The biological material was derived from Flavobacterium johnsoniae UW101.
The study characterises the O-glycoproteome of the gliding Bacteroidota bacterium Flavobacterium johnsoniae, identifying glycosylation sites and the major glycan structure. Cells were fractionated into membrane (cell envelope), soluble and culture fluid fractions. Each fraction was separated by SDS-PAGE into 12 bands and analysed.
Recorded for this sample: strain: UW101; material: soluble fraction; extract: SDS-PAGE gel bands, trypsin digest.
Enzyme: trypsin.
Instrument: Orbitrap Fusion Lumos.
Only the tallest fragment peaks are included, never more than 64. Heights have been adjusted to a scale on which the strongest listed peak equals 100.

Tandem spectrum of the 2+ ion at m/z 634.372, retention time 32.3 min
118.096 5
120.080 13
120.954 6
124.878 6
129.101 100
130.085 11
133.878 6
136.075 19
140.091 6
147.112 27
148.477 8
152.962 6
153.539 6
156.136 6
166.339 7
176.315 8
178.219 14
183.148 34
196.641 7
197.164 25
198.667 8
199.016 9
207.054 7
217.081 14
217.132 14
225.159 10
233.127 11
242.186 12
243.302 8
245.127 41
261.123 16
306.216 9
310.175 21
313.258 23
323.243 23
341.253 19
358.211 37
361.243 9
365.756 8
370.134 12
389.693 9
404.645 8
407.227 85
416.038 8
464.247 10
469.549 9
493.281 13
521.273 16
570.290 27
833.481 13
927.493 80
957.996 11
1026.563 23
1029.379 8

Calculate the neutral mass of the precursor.
1266.729 Da; that is (m/z − 1.00728) times 2.

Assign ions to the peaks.
y1 +K (147.112) | y2 +Y (310.175) | y3 +P (407.227) | y4 +Y (570.290) | y7 +PFI (927.493) | y7++ (464.247) | y8 +V (1026.563) | b2 +KI (242.186) | b3 +V (341.253) | y1-H2O (129.101) | y1-NH3 (130.085) | b2-NH3 (225.159) | b3-H2O (323.243) | a3 (313.258) | int. PF-CO (217.132) | int. YP-CO (233.127) | int. PF (245.127) | int. YP (261.123) | int. PFI (358.211) | int. PFIY (521.273) | imm(F) (120.080) | imm(Y) (136.075)

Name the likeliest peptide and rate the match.
KIVPFIYPYK
Confidence: 0.99